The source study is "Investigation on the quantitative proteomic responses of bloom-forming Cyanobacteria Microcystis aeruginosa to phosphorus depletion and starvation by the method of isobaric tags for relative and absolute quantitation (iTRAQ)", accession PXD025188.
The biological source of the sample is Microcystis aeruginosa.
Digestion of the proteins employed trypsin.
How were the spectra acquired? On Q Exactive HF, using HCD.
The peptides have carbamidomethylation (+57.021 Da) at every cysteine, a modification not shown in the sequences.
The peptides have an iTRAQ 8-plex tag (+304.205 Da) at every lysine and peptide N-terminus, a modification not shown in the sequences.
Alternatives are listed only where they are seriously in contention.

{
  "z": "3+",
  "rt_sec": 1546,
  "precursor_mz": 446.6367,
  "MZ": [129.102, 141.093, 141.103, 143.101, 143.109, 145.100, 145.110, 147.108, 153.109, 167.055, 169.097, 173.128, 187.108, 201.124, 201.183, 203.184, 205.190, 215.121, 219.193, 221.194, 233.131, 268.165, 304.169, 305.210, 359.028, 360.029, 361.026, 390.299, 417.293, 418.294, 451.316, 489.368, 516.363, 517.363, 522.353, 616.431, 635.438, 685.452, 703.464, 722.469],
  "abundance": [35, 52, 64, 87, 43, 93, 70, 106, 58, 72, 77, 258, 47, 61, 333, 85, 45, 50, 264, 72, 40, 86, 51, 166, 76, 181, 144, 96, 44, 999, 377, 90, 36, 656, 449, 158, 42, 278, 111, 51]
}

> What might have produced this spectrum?
LVVSIAK
Estimated probability: 99%

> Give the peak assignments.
{"169.097": "int. VS-H2O", "173.128": "int. SI-CO", "187.108": "int. VS", "201.124": "int. SI", "305.210": "intact tag", "390.299": "a1", "418.294": "b1", "451.316": "y1", "489.368": "a2", "517.363": "b2", "522.353": "y2", "616.431": "b3", "635.438": "y3", "685.452": "b4-H2O", "703.464": "b4", "722.469": "y4"}

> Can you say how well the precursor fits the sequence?
The m/z calculates to 446.6374, so the error is -1.5 ppm.

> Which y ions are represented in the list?
y1, y2, y3 and y4.

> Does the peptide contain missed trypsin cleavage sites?
The peptide contains none.

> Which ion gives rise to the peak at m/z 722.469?
The peak at m/z 722.469 is assigned to y4, which represents the last 4 residues (SIAK), charge 1+.